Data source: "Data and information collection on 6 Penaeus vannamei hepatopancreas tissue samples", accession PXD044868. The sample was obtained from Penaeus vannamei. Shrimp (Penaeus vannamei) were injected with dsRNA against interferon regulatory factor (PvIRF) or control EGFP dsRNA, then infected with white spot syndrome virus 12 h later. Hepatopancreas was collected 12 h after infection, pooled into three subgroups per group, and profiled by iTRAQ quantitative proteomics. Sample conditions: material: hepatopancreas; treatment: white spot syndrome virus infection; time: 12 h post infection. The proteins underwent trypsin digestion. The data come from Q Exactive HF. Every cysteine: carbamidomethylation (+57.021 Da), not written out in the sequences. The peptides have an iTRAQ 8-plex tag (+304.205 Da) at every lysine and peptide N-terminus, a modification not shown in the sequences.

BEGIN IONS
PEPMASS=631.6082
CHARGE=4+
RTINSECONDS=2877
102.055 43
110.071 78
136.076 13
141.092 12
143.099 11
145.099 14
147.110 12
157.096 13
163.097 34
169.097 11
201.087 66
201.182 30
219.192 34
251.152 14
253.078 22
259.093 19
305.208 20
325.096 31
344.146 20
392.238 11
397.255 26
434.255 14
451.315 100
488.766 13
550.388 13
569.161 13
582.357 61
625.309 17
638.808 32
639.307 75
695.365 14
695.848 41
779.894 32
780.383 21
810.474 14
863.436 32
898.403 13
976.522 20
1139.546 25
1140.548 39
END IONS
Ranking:
#1 EVESNLVLIANQEETVK - 0.90
Chemical formula: C96[13C]14H187N27[15N]2O37; Monoisotopic mass: 2522.4053 Da; Precursor error: -0.6 ppm; Matched intensity: 20%; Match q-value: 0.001; Precursor neutral mass: 2522.404 Da; Residues whose order the peaks leave open: V2-N5, V7-T15
Assigned peaks: imm E at 102.055, b1 at 434.255, y1 at 451.315, y2 at 550.388, b5 at 863.436, b6 at 976.522